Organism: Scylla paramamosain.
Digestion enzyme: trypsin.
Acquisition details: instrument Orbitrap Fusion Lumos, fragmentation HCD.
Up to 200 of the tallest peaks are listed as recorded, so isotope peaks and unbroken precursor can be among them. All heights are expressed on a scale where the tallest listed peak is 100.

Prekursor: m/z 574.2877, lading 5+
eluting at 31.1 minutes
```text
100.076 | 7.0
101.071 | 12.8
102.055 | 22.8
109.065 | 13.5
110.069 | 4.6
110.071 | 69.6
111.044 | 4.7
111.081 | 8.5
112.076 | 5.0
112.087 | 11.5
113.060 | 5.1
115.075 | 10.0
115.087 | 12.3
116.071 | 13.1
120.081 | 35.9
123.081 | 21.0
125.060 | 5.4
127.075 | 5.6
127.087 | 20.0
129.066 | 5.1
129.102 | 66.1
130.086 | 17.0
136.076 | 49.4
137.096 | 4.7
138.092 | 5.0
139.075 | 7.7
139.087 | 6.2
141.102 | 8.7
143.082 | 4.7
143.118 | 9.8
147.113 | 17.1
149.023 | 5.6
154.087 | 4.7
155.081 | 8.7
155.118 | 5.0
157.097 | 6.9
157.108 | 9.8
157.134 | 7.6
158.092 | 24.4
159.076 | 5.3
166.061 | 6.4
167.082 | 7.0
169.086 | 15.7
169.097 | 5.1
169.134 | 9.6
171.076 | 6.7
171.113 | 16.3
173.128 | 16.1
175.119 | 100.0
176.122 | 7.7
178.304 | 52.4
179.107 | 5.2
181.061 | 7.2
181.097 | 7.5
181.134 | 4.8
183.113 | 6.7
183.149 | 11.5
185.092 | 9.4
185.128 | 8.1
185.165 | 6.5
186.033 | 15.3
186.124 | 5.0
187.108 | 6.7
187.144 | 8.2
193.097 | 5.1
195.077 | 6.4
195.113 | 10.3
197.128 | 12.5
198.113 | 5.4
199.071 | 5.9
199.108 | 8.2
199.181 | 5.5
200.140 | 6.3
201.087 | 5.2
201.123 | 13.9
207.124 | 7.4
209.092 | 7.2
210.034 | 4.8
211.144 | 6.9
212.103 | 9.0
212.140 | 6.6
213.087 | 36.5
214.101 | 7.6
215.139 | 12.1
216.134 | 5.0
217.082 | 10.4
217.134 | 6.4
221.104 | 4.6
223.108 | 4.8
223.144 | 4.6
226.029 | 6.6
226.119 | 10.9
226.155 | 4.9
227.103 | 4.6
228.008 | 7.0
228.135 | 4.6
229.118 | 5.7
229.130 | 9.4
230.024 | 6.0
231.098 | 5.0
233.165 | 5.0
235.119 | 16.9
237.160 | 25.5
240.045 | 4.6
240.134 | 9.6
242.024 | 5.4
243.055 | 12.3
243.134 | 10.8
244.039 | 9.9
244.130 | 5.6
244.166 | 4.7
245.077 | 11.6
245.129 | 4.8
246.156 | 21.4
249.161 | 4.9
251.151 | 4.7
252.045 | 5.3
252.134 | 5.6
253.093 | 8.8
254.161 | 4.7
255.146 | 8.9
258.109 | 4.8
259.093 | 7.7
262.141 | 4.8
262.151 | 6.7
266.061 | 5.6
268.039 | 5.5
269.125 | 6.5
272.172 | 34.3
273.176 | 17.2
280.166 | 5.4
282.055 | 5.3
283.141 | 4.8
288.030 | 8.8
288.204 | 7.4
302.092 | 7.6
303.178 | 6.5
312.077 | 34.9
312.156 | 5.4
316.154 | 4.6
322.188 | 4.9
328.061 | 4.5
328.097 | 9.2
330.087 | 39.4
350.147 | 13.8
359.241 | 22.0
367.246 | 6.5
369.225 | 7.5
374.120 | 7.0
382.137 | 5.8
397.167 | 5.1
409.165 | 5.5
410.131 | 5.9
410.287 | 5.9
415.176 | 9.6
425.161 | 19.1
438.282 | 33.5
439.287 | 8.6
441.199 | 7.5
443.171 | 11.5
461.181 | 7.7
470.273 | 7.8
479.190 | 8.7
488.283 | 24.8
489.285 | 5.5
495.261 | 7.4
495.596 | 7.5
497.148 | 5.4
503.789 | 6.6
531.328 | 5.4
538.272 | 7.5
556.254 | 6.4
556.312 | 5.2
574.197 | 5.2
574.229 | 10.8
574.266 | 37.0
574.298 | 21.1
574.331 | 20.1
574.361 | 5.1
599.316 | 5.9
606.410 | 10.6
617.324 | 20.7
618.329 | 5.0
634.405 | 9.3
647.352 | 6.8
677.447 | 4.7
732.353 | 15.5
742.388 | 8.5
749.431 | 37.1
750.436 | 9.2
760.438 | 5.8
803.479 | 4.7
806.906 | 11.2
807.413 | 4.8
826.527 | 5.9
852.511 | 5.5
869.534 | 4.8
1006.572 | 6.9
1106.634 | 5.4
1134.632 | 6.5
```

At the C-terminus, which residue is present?
Arginine, written R.

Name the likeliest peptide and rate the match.
RPLAPVDKEQPHDEPTPDLDEEIAR (prob. 0.99)

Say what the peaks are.
y1 +R 175.12; y2 +A 246.16; y3 +I 359.24; y4 +E 488.28; y5 +E 617.32; y6 +D 732.35; b2 +RP 254.16; b3 +L 367.25; b4 +A 438.28; b6 +PV 634.41; b7 +D 749.43; b9 +KE 1006.57; b9^2 503.79; b10 +Q 1134.63; b13^2 +PHD 742.39; b13^3 495.26; b14^2 +E 806.91; b14^3 538.27; y1-18 157.11; y1-17 158.09; y2-17 229.13; y4-18 470.27; y5-18 599.32; a4 410.29; a6 606.41; a10 1106.63; internal PVD 312.16; internal PHD 350.15; internal DEE 374.12; internal HDE 382.14; internal PDLD 441.20; internal PHDE 479.19; immonium Q 101.07; immonium E 102.06; immonium H 110.07; immonium R-17 112.09; y1 isotope 176.12; b4 isotope 439.29; y4 isotope 489.29; b13^3 isotope 495.60; y5 isotope 618.33; b7 isotope 750.44; b14^2 isotope 807.41

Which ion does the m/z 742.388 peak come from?
The ion b13^2 gives the peak at m/z 742.388; it corresponds to the first 13 residues (RPLAPVDKEQPHD), charge 2+.

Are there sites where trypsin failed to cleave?
1: after K8.

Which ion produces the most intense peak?
m/z 175.119 is labelled y1, which refers to the last residue (R), charge 1+.